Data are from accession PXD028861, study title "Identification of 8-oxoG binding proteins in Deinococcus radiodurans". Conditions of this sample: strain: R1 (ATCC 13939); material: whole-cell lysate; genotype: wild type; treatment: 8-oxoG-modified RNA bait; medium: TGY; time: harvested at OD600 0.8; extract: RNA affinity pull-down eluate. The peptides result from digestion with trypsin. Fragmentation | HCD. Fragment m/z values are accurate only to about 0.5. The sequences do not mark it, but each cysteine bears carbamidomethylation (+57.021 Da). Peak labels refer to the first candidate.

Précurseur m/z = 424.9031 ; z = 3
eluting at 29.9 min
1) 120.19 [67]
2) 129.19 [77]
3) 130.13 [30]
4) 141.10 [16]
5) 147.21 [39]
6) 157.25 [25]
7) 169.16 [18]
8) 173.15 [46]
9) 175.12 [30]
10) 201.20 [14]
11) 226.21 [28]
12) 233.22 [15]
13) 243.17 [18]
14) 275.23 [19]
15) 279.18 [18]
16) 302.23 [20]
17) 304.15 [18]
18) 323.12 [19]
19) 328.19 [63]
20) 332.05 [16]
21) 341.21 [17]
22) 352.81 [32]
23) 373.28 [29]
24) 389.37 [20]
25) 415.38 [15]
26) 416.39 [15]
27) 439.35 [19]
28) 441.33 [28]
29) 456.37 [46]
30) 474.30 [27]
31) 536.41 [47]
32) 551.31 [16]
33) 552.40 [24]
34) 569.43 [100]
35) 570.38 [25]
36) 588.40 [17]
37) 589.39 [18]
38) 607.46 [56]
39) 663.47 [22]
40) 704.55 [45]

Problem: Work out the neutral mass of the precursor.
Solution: Result 1271.687 Da; calc: (m/z − 1.00728) × 3.

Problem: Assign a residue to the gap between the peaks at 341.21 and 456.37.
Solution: The gap equals 115.16 and corresponds to aspartate (D), which has a residue mass of 115.03.

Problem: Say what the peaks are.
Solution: y1 = 147.21, y2 = 275.23, y3 = 389.37, y4 = 536.41, y5 = 607.46, y5 2+ = 304.15, y6 = 704.55, y6 2+ = 352.81, b2 = 226.21, b3 = 341.21, b4 = 456.37, b5 = 569.43, y1-H2O = 129.19, imm F = 120.19, b5 isotope = 570.38

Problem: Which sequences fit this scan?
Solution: KPDDLPAFNKK, probability 0.99

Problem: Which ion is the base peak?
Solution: The m/z 569.43 peak is b5, meaning the first 5 residues (KPDDL), charge 1+.

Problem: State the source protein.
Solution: Protease I (DR_1199, Q9RV31), residues 165 to 175.